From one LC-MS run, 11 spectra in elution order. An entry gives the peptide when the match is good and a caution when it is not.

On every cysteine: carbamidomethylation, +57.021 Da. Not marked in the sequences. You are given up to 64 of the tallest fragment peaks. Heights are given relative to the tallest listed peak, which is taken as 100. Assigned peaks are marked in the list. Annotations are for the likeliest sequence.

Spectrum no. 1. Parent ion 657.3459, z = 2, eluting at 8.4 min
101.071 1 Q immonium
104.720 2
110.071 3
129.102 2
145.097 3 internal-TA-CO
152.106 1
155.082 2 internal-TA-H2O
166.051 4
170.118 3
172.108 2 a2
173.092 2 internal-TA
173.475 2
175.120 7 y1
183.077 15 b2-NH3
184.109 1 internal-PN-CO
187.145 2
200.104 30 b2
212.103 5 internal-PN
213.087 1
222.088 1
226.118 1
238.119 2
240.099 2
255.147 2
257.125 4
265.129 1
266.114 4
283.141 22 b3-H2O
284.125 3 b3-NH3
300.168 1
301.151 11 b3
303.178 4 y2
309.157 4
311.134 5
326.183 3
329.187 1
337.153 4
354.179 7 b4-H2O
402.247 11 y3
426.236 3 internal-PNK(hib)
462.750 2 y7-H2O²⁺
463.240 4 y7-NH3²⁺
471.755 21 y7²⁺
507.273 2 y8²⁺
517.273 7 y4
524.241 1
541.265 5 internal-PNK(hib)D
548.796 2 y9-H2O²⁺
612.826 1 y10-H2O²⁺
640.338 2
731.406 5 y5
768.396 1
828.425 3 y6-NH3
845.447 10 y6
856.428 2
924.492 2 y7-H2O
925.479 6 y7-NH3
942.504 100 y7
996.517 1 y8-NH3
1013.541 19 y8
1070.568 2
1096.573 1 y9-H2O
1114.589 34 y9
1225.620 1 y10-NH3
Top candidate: AQTAPNK(hib)DVQR
How sure: 90%
Elemental formula: C54H92N18O20 | Mass error: +2.8 ppm | Explained intensity: 85% | Bond coverage: 9 of 10

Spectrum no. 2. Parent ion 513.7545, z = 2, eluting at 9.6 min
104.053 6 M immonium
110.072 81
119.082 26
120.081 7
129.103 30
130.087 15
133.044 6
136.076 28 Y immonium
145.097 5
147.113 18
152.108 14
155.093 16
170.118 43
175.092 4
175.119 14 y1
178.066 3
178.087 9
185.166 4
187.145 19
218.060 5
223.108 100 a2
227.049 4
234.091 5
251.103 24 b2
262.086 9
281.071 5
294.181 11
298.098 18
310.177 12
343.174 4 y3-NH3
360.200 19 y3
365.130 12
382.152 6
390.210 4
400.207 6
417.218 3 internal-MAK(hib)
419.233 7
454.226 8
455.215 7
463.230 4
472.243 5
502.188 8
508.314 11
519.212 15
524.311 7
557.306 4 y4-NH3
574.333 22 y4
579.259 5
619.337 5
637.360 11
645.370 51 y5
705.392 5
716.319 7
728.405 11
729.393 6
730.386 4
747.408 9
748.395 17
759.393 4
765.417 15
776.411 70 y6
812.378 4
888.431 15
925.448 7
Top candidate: SYMAK(hib)GQR
How sure: 90%
Elemental formula: C43H71N13O14S | Mass error: -1.9 ppm | Explained intensity: 37% | Bond coverage: 5 of 7

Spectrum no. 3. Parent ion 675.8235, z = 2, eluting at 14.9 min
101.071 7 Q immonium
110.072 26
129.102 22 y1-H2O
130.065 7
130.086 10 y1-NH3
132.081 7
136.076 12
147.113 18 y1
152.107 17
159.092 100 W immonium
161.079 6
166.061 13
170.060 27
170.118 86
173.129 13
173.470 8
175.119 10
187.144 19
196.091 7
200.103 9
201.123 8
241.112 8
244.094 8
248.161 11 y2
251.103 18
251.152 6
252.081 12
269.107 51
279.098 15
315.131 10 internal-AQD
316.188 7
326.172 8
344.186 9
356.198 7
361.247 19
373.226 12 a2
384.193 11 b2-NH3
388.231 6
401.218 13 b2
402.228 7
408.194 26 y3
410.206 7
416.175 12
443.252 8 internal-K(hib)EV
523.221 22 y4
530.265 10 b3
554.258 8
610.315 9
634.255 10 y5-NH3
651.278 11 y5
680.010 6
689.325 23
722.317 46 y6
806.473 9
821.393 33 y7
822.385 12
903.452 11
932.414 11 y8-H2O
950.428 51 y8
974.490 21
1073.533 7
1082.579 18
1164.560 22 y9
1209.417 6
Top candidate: WK(hib)EVAQDCTK
How sure: 90%
Elemental formula: C58H91N15O20S | Mass error: +2.9 ppm | Explained intensity: 43% | Bond coverage: 9 of 9

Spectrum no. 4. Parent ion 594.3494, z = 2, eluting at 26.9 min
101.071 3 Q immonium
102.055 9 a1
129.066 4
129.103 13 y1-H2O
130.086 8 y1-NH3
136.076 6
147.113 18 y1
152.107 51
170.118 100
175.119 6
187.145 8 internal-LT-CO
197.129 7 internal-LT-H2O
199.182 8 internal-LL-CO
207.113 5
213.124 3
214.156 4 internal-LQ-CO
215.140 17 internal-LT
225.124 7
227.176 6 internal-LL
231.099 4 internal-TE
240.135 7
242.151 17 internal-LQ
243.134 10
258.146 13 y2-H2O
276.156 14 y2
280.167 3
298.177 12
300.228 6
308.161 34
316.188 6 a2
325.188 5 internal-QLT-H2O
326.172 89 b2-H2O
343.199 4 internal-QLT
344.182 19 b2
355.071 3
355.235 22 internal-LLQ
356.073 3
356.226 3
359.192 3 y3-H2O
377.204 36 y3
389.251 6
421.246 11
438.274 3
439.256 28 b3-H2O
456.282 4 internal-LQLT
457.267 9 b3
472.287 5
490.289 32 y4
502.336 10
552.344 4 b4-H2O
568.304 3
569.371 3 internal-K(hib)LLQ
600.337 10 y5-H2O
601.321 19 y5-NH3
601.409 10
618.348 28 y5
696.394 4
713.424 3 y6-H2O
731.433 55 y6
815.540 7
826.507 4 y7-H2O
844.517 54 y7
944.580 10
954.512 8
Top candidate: EK(hib)LLQLTEK
How sure: 90%
Elemental formula: C53H94N12O18 | Mass error: +2.8 ppm | Explained intensity: 63% | Bond coverage: 7 of 8

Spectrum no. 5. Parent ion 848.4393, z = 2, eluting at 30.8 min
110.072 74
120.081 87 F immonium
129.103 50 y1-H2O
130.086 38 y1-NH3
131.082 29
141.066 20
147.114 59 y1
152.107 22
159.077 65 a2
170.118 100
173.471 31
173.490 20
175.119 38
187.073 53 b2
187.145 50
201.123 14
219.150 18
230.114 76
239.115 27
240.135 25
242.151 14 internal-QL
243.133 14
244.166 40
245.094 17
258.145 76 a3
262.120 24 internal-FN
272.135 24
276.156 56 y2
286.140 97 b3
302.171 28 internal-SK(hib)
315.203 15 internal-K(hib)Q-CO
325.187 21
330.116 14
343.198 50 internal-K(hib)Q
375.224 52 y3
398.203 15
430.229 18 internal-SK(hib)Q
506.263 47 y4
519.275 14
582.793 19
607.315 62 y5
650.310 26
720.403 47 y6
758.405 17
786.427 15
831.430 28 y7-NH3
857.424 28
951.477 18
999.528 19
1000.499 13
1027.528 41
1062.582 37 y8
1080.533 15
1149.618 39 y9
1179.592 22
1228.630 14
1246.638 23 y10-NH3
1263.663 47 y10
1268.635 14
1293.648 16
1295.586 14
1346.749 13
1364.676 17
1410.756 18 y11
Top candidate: ADVFNSK(hib)QLTMVEK
How sure: 90%
Elemental formula: C74H122N18O25S | Mass error: +5.4 ppm | Explained intensity: 52% | Bond coverage: 11 of 13

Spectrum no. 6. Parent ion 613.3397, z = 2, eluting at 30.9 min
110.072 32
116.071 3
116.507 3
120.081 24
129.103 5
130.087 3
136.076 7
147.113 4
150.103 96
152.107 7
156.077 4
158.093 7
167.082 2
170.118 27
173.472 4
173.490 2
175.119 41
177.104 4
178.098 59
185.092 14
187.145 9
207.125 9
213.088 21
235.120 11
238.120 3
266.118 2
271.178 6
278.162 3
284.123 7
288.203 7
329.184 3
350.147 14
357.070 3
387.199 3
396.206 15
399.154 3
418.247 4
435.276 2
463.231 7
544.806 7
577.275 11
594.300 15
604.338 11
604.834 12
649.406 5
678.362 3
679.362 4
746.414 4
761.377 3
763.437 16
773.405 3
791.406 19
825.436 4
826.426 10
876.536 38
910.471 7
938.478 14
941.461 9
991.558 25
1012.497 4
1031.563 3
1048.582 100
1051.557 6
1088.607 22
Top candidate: not identified

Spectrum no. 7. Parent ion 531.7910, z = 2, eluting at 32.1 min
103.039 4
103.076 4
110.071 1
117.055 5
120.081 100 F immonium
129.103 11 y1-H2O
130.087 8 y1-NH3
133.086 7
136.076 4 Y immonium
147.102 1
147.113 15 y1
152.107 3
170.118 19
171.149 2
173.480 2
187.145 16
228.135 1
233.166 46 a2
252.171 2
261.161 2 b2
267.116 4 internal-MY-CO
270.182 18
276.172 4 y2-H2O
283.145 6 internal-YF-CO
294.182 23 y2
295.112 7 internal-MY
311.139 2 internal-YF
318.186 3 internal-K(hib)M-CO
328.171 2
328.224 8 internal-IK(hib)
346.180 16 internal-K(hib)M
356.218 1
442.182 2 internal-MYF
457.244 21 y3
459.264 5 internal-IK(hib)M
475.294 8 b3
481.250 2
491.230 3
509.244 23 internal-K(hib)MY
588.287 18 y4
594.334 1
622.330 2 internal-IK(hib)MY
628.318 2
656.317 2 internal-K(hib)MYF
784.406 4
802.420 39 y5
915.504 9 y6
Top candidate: FIK(hib)MYFK
How sure: 90%
Elemental formula: C54H79N9O11S | Mass error: +5.1 ppm | Explained intensity: 79% | Bond coverage: 6 of 6

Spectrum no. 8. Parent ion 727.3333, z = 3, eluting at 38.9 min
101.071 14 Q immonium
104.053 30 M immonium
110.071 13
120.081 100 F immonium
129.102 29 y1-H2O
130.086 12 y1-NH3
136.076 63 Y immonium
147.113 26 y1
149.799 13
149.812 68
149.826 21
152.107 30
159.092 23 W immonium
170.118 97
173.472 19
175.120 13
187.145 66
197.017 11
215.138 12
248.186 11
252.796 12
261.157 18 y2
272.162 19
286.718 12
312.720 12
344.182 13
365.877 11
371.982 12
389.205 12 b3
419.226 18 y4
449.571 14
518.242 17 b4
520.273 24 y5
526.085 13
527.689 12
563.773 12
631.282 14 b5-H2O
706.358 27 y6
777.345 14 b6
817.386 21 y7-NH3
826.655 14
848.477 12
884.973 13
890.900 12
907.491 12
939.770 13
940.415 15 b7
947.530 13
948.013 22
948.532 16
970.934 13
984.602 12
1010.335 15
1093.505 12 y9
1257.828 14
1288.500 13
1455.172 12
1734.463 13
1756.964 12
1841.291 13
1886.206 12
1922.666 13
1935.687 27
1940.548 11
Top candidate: SSK(hib)EMQYFMQQWTGTNK
How sure: 90%
Elemental formula: C95H142N24O31S2 | Mass error: +3.0 ppm | Explained intensity: 37% | Bond coverage: 10 of 16

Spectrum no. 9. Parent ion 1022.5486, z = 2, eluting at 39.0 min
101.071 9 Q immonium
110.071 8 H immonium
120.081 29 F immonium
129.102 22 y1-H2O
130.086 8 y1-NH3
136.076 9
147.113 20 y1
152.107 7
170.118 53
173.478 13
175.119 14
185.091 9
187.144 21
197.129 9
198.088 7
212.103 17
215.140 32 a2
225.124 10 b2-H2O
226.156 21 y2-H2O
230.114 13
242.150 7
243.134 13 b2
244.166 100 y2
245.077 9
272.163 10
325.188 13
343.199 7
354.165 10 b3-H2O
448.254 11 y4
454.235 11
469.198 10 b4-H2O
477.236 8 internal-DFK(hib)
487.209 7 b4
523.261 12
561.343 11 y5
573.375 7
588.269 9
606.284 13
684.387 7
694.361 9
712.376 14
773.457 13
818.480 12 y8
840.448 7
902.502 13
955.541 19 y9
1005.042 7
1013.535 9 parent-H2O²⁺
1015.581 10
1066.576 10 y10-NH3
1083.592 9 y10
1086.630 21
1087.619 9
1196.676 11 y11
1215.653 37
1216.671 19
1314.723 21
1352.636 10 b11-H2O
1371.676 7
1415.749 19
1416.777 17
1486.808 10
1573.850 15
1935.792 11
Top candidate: ELEDFK(hib)LQHGSILGFPK
How sure: 90%
Elemental formula: C95H146N22O28 | Mass error: +7.3 ppm | Explained intensity: 43% | Bond coverage: 10 of 16

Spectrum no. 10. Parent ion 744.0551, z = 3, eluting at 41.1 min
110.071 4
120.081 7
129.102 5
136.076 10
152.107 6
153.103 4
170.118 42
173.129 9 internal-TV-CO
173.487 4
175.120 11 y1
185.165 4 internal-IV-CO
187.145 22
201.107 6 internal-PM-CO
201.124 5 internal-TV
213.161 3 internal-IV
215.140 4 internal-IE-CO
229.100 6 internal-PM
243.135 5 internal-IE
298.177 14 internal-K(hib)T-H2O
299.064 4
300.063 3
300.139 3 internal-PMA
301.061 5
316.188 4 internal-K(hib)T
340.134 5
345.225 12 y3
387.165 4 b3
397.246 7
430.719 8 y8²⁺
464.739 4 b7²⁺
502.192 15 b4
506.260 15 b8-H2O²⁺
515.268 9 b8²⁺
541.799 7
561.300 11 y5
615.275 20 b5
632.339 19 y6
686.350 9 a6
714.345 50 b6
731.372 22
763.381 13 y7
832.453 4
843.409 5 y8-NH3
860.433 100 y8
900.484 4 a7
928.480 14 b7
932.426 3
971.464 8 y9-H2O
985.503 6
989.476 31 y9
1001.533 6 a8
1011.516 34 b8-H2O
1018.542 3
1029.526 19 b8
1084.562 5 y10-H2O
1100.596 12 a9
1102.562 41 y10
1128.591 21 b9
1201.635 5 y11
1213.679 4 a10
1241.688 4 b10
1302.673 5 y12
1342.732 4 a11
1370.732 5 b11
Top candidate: DRDDIVK(hib)TVIEPMASEGLR
How sure: 90%
Elemental formula: C94H160N26O34S | Mass error: +5.5 ppm | Explained intensity: 77% | Bond coverage: 14 of 18

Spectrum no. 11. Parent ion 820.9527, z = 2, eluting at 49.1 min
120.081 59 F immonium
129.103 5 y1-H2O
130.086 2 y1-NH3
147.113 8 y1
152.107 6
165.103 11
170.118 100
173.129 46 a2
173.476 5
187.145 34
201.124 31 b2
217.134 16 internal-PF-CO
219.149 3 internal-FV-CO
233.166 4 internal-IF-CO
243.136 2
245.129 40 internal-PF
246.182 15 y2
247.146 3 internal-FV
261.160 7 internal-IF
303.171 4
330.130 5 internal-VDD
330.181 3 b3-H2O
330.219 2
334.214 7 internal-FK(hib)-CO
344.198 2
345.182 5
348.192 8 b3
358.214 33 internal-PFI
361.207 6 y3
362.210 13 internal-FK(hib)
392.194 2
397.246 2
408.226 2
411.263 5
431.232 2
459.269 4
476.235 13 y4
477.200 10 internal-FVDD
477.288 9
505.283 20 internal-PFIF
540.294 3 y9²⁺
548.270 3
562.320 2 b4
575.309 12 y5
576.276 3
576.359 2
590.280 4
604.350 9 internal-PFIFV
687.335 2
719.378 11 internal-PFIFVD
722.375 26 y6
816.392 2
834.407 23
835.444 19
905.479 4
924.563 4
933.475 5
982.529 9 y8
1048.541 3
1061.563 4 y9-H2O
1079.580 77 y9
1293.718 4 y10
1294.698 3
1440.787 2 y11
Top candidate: SIFK(hib)PFIFVDDVK
How sure: 90%
Elemental formula: C81H121N15O21 | Mass error: +2.9 ppm | Explained intensity: 65% | Bond coverage: 10 of 12

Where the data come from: The sample was prepared from Mus musculus. Digest: trypsin. Instrument: Q Exactive Plus (fragmentation by HCD).